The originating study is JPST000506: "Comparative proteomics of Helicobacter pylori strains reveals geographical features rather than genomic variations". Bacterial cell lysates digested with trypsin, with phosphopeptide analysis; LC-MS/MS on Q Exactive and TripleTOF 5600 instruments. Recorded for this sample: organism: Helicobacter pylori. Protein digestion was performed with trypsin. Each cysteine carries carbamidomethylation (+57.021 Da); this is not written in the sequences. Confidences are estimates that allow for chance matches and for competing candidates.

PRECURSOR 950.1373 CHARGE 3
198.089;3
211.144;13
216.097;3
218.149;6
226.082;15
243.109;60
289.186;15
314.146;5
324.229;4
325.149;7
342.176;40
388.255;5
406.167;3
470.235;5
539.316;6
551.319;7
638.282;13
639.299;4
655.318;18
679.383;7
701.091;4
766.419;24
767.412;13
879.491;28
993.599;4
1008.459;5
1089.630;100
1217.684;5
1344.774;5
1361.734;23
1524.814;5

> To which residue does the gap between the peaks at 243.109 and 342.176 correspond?
That is a gap of 99.067, so it matches valine (V) (residue mass 99.068).

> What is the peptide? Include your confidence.
NQVQNAQNQANNYGSQPILSQYVAAK (prob. 0.99)

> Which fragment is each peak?
198.09: int. SQ-H2O, 211.14: int. PI, 216.10: int. SQ, 218.15: y2, 226.08: b2-NH3, 243.11: b2, 289.19: y3, 314.15: int. QNA, 324.23: int. PIL, 325.15: b3-NH3, 342.18: b3, 388.26: y4, 470.24: b4, 539.32: int. PILSQ, 551.32: y5, 638.28: b6-NH3, 655.32: b6, 679.38: y6, 879.49: y8, 1008.46: b9-NH3, 1089.63: y10, 1217.68: y11, 1361.73: y13, 1524.81: y14

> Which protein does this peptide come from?
Hop family outer membrane protein HopL (hopL, A0AAE7TR77, Helicobacter pylori), residues 1023 to 1048.